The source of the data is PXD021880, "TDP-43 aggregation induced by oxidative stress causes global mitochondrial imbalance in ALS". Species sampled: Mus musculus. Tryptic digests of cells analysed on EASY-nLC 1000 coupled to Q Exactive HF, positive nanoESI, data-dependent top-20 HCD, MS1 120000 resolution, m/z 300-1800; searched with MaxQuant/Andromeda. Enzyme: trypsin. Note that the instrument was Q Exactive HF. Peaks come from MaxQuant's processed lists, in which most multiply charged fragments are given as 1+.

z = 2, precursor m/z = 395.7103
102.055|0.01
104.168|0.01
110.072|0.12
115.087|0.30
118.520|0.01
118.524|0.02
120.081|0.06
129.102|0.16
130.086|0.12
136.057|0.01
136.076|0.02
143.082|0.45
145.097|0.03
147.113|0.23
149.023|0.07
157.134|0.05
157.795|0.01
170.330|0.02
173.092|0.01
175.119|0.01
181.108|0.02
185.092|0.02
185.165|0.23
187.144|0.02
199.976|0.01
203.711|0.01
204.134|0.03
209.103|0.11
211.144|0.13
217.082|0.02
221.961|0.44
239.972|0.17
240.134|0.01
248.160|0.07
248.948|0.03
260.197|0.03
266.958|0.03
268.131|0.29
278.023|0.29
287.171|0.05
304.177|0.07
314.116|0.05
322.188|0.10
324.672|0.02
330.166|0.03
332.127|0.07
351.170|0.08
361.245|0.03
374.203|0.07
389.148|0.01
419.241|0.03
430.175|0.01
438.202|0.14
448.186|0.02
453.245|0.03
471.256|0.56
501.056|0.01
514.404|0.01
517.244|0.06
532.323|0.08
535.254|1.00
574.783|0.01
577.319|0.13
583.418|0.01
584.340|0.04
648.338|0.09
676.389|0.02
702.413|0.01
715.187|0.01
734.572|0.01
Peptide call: AALPSM[+15.9949]GK
Chance of being right: 0.99
Calculated mass: 789.4055 Da | Precursor error: +0.7 ppm | Share of listed intensity explained: 61% | Cleavages seen: 6 of 7 | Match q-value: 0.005 | Measured neutral mass: 789.406 Da
Peak annotations:
  147.113 y(1)
  204.134 y(2)
  351.170 y(3)
  438.202 y(4)
  535.254 y(5)
  268.131 y(5)++
  648.338 y(6)
  324.672 y(6)++
  143.082 b(2)
  129.102 y(1)-H2O
  130.086 y(1)-NH3
  287.171 y(3)-CH4SO
  374.203 y(4)-CH4SO
  471.256 y(5)-CH4SO
  517.244 y(5)-H2O
  584.340 y(6)-CH4SO
  115.087 a(2)
  185.092 int. PS
  211.144 int. LP
  314.116 int. PSM[+15.9949]-H2O
  332.127 int. PSM[+15.9949]
  389.148 int. PSM[+15.9949]G